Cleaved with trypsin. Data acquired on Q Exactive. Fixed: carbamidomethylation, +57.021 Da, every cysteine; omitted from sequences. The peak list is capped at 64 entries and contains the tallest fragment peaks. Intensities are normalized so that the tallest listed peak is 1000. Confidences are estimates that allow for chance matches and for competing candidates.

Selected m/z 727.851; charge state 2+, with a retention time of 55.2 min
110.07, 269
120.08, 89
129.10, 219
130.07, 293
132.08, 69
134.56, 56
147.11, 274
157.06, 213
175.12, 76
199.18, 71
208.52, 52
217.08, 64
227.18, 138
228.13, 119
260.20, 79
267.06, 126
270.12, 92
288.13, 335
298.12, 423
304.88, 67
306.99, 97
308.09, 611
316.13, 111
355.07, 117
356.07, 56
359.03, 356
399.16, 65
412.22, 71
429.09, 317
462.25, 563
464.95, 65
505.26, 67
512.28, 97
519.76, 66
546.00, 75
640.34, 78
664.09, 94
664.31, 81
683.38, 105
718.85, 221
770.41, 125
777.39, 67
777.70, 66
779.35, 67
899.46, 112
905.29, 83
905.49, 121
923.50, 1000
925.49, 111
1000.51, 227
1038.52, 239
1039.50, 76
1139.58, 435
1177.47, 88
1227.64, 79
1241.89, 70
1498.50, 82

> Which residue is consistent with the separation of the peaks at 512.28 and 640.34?
The peaks are 128.06 apart, matching glutamine (Q) with residue mass 128.06.

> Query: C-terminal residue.
The residue is lysine (K).

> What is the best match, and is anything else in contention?
EWTDPSVQHDLK 99%

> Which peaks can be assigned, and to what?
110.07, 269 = H immonium
120.08, 89 = ?
129.10, 219 = y1-H2O
130.07, 293 = ?
132.08, 69 = ?
134.56, 56 = ?
147.11, 274 = y1
157.06, 213 = ?
175.12, 76 = ?
199.18, 71 = ?
208.52, 52 = ?
217.08, 64 = internal TD
227.18, 138 = ?
228.13, 119 = internal VQ
260.20, 79 = y2
267.06, 126 = ?
270.12, 92 = ?
288.13, 335 = a2
298.12, 423 = b2-H2O
304.88, 67 = ?
306.99, 97 = ?
308.09, 611 = ?
316.13, 111 = b2
355.07, 117 = ?
356.07, 56 = ?
359.03, 356 = ?
399.16, 65 = b3-H2O
412.22, 71 = internal PSVQ
429.09, 317 = ?
462.25, 563 = y8++
464.95, 65 = ?
505.26, 67 = ?
512.28, 97 = y4
519.76, 66 = y9++
546.00, 75 = ?
640.34, 78 = y5
664.09, 94 = ?
664.31, 81 = internal PSVQHD
683.38, 105 = ?
718.85, 221 = precursor-H2O++
770.41, 125 = ?
777.39, 67 = ?
777.70, 66 = ?
779.35, 67 = ?
899.46, 112 = ?
905.29, 83 = ?
905.49, 121 = y8-H2O
923.50, 1000 = y8
925.49, 111 = ?
1000.51, 227 = ?
1038.52, 239 = y9
1039.50, 76 = ?
1139.58, 435 = y10
1177.47, 88 = ?
1227.64, 79 = ?
1241.89, 70 = ?
1498.50, 82 = ?

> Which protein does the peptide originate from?
Heat shock protein, putative (8051659, B7PEN4, Ixodes scapularis), residues 106 to 117 (other genes whose proteins hold it: 1).